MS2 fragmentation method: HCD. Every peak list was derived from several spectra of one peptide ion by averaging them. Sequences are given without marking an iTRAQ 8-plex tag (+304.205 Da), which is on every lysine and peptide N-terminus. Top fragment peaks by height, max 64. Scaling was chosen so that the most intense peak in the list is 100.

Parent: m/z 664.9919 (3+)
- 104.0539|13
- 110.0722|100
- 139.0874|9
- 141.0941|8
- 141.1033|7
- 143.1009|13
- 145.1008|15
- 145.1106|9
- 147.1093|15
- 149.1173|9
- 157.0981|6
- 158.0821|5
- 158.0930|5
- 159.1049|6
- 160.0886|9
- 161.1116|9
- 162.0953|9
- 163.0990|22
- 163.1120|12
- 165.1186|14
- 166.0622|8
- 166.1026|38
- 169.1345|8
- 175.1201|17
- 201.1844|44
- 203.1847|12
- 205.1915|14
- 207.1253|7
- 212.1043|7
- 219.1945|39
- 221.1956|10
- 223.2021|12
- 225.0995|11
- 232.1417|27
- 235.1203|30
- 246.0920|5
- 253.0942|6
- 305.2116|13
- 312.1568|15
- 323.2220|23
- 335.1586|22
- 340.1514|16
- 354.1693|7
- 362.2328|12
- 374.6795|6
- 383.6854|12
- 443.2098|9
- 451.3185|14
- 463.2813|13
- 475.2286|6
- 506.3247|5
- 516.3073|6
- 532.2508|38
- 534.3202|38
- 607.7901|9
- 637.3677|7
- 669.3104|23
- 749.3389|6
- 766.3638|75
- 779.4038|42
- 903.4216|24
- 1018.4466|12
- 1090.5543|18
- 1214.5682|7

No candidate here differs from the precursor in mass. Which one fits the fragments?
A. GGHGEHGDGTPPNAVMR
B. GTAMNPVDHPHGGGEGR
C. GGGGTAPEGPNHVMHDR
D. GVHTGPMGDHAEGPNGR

Chosen: B (GTAMNPVDHPHGGGEGR). For the b and y ions, the match counts are 2 for A, 17 for B, 2 for C and 3 for D.

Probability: 99%
Fragment ions:
  110.07 Imm-H
  766.36 y_8
  779.40 b_5
  532.25 y_6
  534.32 b_3
  235.12 int(HP)
  232.14 y_2
  903.42 y_9
  669.31 y_7
  335.16 y_7++
  1090.55 b_8
  175.12 y_1
  312.16 int(PVD)
  104.05 Imm-M
  305.21 tag ion
  463.28 b_2
  1018.45 y_10
  383.69 y_8++
  362.23 b_1
  225.10 int(DH-CO)
  443.21 y_9-H2O++
  607.79 y_12++
  1214.57 y_12
  207.13 int(HP-CO)
  212.10 int(NP)
  253.09 int(DH)
  749.34 y_8-NH3
  475.23 y_5
  374.68 y_8-H2O++
  516.31 b_3-H2O
  506.32 a_3
  246.09 int(MN)
  158.09 y_1-NH3